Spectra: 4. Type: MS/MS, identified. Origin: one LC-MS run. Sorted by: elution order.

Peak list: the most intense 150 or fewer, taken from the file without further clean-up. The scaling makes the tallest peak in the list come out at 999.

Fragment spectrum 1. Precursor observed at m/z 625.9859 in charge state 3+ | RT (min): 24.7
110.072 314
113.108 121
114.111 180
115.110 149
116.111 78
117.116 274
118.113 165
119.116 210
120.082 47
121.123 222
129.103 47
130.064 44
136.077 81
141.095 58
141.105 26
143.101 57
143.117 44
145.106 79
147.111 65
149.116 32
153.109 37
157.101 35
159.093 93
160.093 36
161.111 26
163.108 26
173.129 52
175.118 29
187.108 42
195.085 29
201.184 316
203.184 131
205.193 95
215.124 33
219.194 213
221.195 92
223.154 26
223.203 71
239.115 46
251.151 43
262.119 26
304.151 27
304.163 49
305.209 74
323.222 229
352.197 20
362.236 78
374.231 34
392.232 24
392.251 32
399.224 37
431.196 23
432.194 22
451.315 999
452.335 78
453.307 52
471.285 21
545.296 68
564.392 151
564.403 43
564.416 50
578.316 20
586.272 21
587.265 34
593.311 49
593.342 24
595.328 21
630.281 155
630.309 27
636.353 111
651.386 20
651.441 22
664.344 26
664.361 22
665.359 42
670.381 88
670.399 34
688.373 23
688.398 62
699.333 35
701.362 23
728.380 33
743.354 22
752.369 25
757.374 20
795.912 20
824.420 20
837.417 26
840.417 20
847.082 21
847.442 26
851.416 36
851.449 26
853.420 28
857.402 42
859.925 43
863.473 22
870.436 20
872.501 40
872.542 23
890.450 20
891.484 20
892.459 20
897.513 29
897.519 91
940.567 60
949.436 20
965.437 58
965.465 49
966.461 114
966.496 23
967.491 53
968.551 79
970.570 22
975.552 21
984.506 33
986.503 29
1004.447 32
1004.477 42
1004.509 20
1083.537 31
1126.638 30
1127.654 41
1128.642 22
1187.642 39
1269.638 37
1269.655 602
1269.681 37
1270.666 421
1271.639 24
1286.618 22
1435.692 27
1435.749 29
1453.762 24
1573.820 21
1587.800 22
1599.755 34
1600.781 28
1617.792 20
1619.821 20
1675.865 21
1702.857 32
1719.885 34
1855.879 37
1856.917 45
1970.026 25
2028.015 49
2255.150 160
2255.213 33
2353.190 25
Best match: [iTRAQ8plex]-GPQTLAFNLPNDER
Confidence: probable
Annotated peaks:
reporter 113.108
reporter 114.111
reporter 115.110
reporter 116.111
reporter 117.116
reporter 118.113
reporter 119.116
reporter 121.123
y1 175.118
y2 304.163
cleaved tag 305.209
b1 362.236
y5 630.281
b4-18 670.381
b4 688.398
y6 743.354
y7 857.402
b6 872.501
y8 1004.477
y11-18 1271.639

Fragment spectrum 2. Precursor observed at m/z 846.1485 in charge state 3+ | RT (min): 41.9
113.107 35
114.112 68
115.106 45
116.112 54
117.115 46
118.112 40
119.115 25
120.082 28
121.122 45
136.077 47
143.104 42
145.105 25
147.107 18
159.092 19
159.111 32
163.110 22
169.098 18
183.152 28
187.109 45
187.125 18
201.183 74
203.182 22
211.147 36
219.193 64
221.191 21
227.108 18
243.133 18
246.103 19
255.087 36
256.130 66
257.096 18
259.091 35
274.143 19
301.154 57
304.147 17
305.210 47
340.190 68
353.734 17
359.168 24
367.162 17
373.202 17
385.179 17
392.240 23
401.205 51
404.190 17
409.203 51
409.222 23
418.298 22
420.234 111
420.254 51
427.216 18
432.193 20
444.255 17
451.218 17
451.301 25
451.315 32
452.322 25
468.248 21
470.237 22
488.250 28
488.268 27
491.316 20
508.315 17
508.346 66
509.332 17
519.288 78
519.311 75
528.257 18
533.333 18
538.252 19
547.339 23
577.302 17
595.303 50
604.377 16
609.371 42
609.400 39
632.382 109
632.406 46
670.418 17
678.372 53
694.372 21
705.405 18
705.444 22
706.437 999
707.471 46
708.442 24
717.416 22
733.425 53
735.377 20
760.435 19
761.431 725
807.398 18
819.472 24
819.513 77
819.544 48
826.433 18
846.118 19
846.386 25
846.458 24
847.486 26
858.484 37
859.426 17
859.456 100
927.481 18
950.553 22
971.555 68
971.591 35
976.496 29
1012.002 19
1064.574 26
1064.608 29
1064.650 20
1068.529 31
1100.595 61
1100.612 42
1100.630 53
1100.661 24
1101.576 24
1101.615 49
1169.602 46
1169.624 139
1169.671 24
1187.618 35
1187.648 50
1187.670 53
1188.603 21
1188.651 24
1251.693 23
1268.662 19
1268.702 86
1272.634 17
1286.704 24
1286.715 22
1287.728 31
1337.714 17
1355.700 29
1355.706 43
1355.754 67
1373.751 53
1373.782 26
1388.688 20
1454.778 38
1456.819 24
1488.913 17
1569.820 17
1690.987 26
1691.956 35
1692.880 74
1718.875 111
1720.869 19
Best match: [iTRAQ8plex]-DVIEPLESVSVNMIPTGK[iTRAQ8plex]
Confidence: secure
Annotated peaks:
reporter 113.107
reporter 114.112
reporter 115.106
reporter 116.112
reporter 117.115
reporter 118.112
reporter 119.115
reporter 121.122
int IE 243.133
int PTG 256.130
cleaved tag 305.210
a1 392.240
b1 420.234
int PLES 427.216
int SVNM 432.193
y1 451.315
a2 491.316
y2 508.346
b2 519.311
b3 632.382
y4 706.437
b4 761.431
y5 819.513
b5 858.484
y6 950.553
b6 971.555
y7 1064.608
b7 1100.612
b8-18 1169.624
b8 1187.648
b8 M+1 1188.651
b9-18 1268.702
b9 1286.715
b9 M+1 1287.728
b10-18 1355.754
b10 1373.751
b11-18 1454.778
b12-17 1569.820

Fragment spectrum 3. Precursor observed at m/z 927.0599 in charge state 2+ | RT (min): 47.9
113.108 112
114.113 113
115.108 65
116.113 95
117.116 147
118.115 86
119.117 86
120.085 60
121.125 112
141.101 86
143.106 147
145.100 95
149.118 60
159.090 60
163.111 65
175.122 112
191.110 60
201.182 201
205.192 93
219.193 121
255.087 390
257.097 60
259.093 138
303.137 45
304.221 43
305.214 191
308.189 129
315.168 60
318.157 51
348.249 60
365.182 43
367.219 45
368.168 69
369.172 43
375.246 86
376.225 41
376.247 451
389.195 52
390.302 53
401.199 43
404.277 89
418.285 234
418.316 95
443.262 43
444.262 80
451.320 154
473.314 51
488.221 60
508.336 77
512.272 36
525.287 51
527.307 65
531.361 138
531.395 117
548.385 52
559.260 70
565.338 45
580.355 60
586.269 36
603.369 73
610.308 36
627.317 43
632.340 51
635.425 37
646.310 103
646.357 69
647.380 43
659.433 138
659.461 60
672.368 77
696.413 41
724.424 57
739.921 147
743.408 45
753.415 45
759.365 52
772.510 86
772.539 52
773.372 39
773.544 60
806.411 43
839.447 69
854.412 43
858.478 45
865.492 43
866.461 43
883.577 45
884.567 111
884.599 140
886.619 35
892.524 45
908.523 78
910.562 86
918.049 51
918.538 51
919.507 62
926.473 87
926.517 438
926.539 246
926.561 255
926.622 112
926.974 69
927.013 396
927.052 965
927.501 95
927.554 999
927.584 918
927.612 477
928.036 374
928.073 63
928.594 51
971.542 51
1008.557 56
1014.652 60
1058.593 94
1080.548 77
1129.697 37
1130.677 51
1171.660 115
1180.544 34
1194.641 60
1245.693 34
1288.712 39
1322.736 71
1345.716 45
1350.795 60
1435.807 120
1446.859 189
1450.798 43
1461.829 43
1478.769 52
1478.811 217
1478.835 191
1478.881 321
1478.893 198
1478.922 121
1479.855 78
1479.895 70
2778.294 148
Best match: [iTRAQ8plex]-LLQILEDSEGK[iTRAQ8plex]
Confidence: probable
Annotated peaks:
reporter 113.108
reporter 114.113
reporter 115.108
reporter 116.113
reporter 117.116
reporter 118.115
reporter 119.117
cleaved tag 305.214
a1 390.302
y1 451.320
y2 508.336
b3 659.433
y4 724.424
b4 772.510
y5 839.447
precursor-18(2+) 918.049
precursor-17(2+) 918.538
precursor(2+) 927.052
precursor(2+) M+1 927.554
b6 1014.652
b7 1129.697
y8 1194.641
y9 1322.736
y10 1435.807

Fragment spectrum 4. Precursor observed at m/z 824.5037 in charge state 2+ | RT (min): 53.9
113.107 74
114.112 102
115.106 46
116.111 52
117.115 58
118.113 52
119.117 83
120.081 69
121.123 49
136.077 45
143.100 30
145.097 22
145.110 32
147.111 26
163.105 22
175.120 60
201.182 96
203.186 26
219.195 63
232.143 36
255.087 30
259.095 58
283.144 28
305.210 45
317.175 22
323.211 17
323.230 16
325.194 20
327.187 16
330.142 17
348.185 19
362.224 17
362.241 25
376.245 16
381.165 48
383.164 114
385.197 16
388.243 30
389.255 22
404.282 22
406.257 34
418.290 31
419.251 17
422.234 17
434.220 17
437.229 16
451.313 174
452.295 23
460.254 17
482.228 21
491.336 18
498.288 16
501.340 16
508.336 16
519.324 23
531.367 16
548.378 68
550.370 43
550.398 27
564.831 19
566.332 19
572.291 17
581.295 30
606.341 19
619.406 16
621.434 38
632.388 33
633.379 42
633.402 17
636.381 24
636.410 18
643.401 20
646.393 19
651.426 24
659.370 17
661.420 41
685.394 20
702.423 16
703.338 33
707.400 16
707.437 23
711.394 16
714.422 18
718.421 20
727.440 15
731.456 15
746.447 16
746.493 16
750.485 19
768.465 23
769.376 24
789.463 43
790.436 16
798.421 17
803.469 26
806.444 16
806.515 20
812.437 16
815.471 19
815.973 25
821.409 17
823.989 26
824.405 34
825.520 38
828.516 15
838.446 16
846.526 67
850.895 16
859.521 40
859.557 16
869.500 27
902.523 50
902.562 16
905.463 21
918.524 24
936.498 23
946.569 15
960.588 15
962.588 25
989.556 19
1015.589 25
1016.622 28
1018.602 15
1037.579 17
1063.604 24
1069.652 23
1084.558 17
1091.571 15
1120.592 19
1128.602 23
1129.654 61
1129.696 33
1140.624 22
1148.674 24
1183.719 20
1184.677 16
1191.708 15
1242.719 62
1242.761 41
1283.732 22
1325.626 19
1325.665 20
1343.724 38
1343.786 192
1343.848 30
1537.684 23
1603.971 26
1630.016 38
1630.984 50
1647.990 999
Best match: [iTRAQ8plex]-TINLLSALETIR
Confidence: probable
Annotated peaks:
reporter 113.107
reporter 114.112
reporter 115.106
reporter 116.111
reporter 117.115
reporter 118.113
reporter 119.117
reporter 121.123
y1 175.120
cleaved tag 305.210
y3 389.255
b1 406.257
b2-18 501.340
b3 633.379
y6-17 685.394
y6 702.423
precursor-17(2+) 815.973
b5 859.557
y8 902.523
b6 946.569
y10 1129.654
b9-17 1242.719
y11 1242.761
b10-17 1343.786
precursor 1647.990

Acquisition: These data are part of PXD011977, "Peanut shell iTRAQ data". The sample material stems from Arachis hypogaea. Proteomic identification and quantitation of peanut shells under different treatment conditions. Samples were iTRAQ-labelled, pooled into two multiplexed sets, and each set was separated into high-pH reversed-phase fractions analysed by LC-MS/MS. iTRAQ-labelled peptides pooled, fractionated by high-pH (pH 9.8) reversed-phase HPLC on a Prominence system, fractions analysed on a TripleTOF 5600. Sample conditions: run type: fraction series; material: shell; extract: high-pH reversed-phase peptide fraction; itraq channels: mixed treatment conditions. Digestion was done with trypsin. Mass spectrometer used: TripleTOF 5600.